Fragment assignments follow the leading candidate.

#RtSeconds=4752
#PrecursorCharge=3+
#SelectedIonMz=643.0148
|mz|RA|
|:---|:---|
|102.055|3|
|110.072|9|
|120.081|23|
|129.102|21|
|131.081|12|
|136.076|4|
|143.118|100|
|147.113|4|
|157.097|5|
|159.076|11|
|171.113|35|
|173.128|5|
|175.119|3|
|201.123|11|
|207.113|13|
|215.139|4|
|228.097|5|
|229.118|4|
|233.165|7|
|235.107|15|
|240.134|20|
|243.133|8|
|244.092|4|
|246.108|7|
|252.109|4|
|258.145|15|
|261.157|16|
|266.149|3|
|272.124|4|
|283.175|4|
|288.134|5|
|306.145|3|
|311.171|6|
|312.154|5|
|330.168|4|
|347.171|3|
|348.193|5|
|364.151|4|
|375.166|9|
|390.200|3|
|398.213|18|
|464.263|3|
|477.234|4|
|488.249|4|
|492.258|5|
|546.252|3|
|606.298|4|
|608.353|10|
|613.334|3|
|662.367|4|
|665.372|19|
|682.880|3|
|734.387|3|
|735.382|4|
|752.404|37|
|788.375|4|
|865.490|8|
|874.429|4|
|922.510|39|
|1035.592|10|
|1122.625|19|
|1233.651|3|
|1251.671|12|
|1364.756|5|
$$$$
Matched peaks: y1 +K (147.113), y2 +N (261.157), y2++ (131.081), y3 +H (398.213), y5 +PL (608.353), y6 +G (665.372), y7 +S (752.404), y8 +I (865.490), y9 +G (922.510), y10 +L (1035.592), y11 +S (1122.625), y12 +E (1251.671), y13 +L (1364.756), y13++ (682.880), b2 +GL (171.113), b3 +S (258.145), y1-H2O (129.102), y7-H2O (734.387), y7-NH3 (735.382), y12-H2O (1233.651), b3-H2O (240.134), b4-H2O (311.171), b9-H2O (874.429), a2 (143.118), internal SA (159.076), internal LS-CO (173.128), internal LS (201.123), internal SF-CO (207.113), internal LE-CO (215.139), internal SAS-H2O (228.097), internal SF (235.107), internal LE (243.133), internal SAS (246.108), internal HN (252.109), internal ASF-H2O (288.134), internal ASF (306.145), internal LES-H2O (312.154), internal LES (330.168), internal SFL (348.193), internal FLE (390.200), internal SFLE (477.234), imm E (102.055), imm H (110.072), imm F (120.081)
ID: GLSASFLESLGISGPLHNK [99%]
Modified residues: none | Molecular formula: C86H139N23O27 | Cleavages seen: 14 of 18 | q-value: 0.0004 | Protein match: FI21236p1 (rump, Q9VHC7) | Location: 215-233 | Taxon: Drosophila melanogaster | Neutral mass: 1926.023 Da | Termini: one end was not made by the enzyme | Order not fixed by the main ion series: G1-L2, A4-F6, P15-L16

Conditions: Material from Drosophila melanogaster was analysed. The enzyme used for digestion was trypsin. The instrument in this experiment was Q Exactive; ions were fragmented by HCD.